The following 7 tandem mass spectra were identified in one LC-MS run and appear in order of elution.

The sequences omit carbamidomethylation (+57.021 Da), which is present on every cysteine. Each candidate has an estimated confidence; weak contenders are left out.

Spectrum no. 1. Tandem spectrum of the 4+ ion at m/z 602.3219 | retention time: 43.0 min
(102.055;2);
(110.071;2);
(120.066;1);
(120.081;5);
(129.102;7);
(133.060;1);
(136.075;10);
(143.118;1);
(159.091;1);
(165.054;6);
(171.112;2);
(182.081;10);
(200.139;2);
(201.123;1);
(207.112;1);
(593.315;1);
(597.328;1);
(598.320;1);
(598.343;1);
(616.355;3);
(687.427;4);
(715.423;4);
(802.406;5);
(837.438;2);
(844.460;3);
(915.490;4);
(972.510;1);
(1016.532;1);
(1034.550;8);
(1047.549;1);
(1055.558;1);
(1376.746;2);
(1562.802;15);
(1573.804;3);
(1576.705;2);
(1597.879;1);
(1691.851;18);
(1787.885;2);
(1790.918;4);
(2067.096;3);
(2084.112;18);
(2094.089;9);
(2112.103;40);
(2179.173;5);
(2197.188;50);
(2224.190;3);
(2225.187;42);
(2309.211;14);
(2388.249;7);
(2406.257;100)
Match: PSRKFVEGEVVRGRWPGSSLY
Conf.: 90%
Peak annotations:
* 102.06 = E immonium
* 120.08 = F immonium
* 136.08 = Y immonium
* 159.09 = W immonium
* 182.08 = y1
* 201.12 = int. SL
* 598.34 = b5-18
* 616.36 = b5
* 687.43 = a6
* 715.42 = b6
* 844.46 = b7
* 1047.55 = b19-18^2+
* 1376.75 = y12
* 1562.80 = y14
* 1597.88 = b14
* 1691.85 = y15
* 1790.92 = y16
* 2084.11 = a19
* 2094.09 = b19-18
* 2112.10 = b19
* 2197.19 = a20
* 2225.19 = b20
* 2309.21 = y20
* 2406.26 = precursor

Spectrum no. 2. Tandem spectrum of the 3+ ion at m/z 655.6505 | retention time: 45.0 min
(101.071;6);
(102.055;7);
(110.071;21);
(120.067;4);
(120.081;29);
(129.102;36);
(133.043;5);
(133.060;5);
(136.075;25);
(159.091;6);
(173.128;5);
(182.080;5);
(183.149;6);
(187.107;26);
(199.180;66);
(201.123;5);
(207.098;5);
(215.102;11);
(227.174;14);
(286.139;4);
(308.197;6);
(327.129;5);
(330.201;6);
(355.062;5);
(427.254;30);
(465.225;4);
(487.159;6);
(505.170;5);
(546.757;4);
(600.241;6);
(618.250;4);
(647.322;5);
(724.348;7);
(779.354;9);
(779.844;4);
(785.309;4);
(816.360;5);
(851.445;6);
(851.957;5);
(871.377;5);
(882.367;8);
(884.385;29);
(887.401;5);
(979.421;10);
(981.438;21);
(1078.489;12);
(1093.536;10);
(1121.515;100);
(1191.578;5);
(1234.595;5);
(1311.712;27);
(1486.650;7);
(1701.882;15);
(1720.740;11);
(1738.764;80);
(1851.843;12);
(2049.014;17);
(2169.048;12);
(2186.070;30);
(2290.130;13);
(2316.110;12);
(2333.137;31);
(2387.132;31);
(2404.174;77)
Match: IIGGTECIPHSRPYMAY
Conf.: 90%
Peak annotations:
* 102.06 = E immonium
* 110.07 = H immonium
* 133.04 = C(cam) immonium
* 136.08 = Y immonium
* 182.08 = y1
* 199.18 = a2
* 227.17 = b2
* 887.40 = y7
* 1121.52 = y9
* 1234.60 = y10
* 1720.74 = y15-18
* 1738.76 = y15
* 1851.84 = y16

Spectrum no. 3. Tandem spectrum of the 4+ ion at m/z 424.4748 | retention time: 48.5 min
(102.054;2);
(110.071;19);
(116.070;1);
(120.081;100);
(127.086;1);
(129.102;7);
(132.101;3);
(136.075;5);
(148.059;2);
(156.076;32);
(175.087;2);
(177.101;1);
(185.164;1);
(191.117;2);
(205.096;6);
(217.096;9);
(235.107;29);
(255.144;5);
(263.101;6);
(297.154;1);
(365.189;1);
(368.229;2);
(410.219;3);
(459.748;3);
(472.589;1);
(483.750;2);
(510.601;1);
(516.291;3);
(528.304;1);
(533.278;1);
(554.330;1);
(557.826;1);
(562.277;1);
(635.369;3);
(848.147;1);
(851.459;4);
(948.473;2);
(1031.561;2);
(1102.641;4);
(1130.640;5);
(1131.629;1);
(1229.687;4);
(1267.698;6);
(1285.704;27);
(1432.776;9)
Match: FDFGNLRPGHSVLVH
Conf.: 99%
Peak annotations:
* 110.07 = H immonium
* 120.08 = F immonium
* 156.08 = y1
* 177.10 = int. FG-28
* 205.10 = int. FG
* 235.11 = a2
* 255.14 = y2
* 263.10 = b2
* 368.23 = y3
* 554.33 = y5
* 557.83 = y10^2+
* 562.28 = b10-18^2+
* 1267.70 = y12-18
* 1285.70 = y12
* 1432.78 = y13

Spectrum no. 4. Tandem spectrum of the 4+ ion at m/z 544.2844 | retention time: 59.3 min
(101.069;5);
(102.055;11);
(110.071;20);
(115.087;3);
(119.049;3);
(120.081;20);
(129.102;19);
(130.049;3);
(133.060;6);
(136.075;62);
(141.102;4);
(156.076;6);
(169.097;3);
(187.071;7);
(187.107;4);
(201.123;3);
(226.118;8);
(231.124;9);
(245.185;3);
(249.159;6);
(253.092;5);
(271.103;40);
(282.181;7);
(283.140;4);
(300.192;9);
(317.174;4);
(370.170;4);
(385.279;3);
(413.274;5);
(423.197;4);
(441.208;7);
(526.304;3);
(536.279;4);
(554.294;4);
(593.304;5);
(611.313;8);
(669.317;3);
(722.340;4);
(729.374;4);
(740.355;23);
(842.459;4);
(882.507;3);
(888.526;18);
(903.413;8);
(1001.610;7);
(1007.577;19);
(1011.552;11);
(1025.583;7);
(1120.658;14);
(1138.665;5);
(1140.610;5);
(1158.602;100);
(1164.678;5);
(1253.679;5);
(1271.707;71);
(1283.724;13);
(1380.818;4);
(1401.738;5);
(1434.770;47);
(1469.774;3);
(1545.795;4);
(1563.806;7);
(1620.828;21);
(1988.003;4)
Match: APQGSLGEYLFERLTLKHD
Conf.: 99%
Peak annotations:
* 101.07 = Q immonium
* 102.06 = E immonium
* 110.07 = H immonium
* 120.08 = F immonium
* 136.08 = Y immonium
* 141.10 = a2
* 169.10 = b2
* 187.07 = int. GE
* 201.12 = int. SL
* 226.12 = int. PQ
* 253.09 = y2-18
* 271.10 = y2
* 283.14 = int. PQG
* 370.17 = int. PQGS
* 423.20 = b5-18
* 441.21 = b5
* 536.28 = b6-18
* 554.29 = b6
* 593.30 = b7-18
* 611.31 = b7
* 722.34 = b8-18
* 740.36 = b8
* 882.51 = y7
* 903.41 = b9
* 1011.55 = y8
* 1140.61 = y9-18
* 1271.71 = y10
* 1434.77 = y11
* 1545.80 = y12-18
* 1563.81 = y12
* 1620.83 = y13
* 1988.00 = y17-18

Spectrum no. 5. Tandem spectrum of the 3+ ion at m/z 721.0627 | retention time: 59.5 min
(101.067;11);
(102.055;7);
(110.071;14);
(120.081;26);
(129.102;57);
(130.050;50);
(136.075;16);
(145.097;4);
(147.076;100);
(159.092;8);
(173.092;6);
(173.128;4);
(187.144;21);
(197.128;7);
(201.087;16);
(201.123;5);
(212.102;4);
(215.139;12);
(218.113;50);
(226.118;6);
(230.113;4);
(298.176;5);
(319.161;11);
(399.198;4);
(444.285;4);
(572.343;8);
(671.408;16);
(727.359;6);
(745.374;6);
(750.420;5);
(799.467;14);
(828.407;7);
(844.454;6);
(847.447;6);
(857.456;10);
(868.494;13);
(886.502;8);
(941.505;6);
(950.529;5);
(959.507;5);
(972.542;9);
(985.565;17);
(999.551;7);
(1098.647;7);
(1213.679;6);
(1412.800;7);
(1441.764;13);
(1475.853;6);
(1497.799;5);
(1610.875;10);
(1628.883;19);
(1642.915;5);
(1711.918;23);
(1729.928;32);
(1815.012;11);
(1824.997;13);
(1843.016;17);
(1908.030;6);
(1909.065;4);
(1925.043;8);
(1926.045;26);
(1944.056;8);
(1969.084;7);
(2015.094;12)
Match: TLKTQVQSVIDKASETLTAQ
Conf.: 99%
Peak annotations:
* 102.06 = E immonium
* 130.05 = y1-17
* 145.10 = int. TA-28
* 147.08 = y1
* 173.09 = int. TA
* 187.14 = a2
* 197.13 = b2-18
* 201.09 = y2-17
* 212.10 = int. TQ-18
* 215.14 = b2
* 218.11 = y2
* 230.11 = int. TQ
* 319.16 = y3
* 444.29 = b4
* 572.34 = b5
* 671.41 = b6
* 750.42 = b14^2+
* 799.47 = b7
* 868.49 = b8-18
* 886.50 = b8
* 972.54 = b18^2+
* 985.57 = b9
* 999.55 = b19-17^2+
* 1098.65 = b10
* 1213.68 = b11
* 1412.80 = b13
* 1610.88 = b15-18
* 1628.88 = b15
* 1711.92 = b16-18
* 1729.93 = b16
* 1815.01 = a17
* 1825.00 = b17-18
* 1843.02 = b17
* 1926.05 = b18-18
* 1944.06 = b18
* 2015.09 = b19

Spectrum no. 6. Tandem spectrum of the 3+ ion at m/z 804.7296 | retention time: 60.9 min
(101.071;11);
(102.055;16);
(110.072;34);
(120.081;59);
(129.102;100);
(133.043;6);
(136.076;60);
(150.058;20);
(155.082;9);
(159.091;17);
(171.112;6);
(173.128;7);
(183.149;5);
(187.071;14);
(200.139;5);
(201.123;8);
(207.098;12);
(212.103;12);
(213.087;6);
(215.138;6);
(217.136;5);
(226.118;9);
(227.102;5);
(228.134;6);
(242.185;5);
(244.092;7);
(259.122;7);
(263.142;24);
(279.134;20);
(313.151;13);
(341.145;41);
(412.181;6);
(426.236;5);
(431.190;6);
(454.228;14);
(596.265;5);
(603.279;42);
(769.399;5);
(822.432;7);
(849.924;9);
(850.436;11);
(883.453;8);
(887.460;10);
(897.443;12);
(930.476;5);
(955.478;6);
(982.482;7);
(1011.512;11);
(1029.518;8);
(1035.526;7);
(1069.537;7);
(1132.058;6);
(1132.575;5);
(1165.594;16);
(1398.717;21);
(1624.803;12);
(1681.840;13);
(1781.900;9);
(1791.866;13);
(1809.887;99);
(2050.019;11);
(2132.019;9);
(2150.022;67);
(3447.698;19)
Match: KNIFSFYLNRDPEGQPGGELM
Conf.: 90%
Peak annotations:
* 101.07 = Q immonium
* 102.06 = E immonium
* 120.08 = F immonium
* 136.08 = Y immonium
* 150.06 = y1
* 155.08 = int. PG
* 187.07 = int. EG
* 200.14 = int. NI-28
* 212.10 = int. PGG
* 213.09 = int. DP
* 226.12 = b2-17
* 227.10 = int. PE
* 228.13 = int. NI
* 244.09 = int. GGE
* 263.14 = y2
* 341.15 = int. PGGE
* 412.18 = int. PEGQ
* 431.19 = y4-18
* 454.23 = int. PGGEL
* 603.28 = y6
* 982.48 = b17^2+
* 1132.06 = b20^2+
* 1398.72 = b11
* 1624.80 = b13
* 1681.84 = b14
* 1781.90 = a15
* 1791.87 = b15-18
* 1809.89 = b15
* 2132.02 = b19-18
* 2150.02 = b19

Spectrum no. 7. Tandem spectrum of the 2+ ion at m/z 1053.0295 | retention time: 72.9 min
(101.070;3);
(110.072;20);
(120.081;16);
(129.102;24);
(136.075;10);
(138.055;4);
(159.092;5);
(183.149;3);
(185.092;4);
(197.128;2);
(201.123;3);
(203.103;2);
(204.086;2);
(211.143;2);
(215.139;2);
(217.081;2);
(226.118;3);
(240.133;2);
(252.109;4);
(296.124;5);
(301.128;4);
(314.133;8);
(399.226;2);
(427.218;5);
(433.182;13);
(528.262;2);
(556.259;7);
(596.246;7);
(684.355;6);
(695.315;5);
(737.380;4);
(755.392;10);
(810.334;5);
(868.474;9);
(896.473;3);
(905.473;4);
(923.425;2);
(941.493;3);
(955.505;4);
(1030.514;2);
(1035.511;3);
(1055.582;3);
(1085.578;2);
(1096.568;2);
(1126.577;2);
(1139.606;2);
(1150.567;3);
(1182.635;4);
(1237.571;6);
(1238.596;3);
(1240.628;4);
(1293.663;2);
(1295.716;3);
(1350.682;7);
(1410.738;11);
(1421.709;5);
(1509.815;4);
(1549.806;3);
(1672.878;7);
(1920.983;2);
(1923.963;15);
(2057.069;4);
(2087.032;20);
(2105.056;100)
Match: PSELEKALSNLIDVYHNY
Conf.: 99%
Peak annotations:
* 110.07 = H immonium
* 136.08 = Y immonium
* 185.09 = b2
* 201.12 = int. LS
* 217.08 = int. SE
* 252.11 = int. HN
* 296.12 = y2
* 301.13 = int. YH
* 314.13 = b3
* 399.23 = a4
* 427.22 = b4
* 433.18 = y3
* 528.26 = a5
* 556.26 = b5
* 596.25 = y4
* 684.36 = b6
* 695.32 = y5
* 737.38 = b7-18
* 755.39 = b7
* 810.33 = y6
* 868.47 = b8
* 896.47 = y15^2+
* 905.47 = b16^2+
* 923.43 = y7
* 955.51 = b9
* 1182.64 = b11
* 1237.57 = y10
* 1295.72 = b12
* 1350.68 = y11
* 1410.74 = b13
* 1421.71 = y12
* 1509.82 = b14
* 1549.81 = y13
* 1672.88 = b15
* 1920.98 = y16
* 1923.96 = b17
* 2105.06 = precursor

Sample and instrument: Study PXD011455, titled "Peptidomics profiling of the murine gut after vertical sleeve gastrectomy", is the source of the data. The origin of the sample is Mus musculus. Recorded for this sample: extract: 80% acetonitrile supernatant, HLB solid phase extraction, reduced and alkylated peptides. Undigested sample; no protease applied. Spectra were acquired on Q Exactive.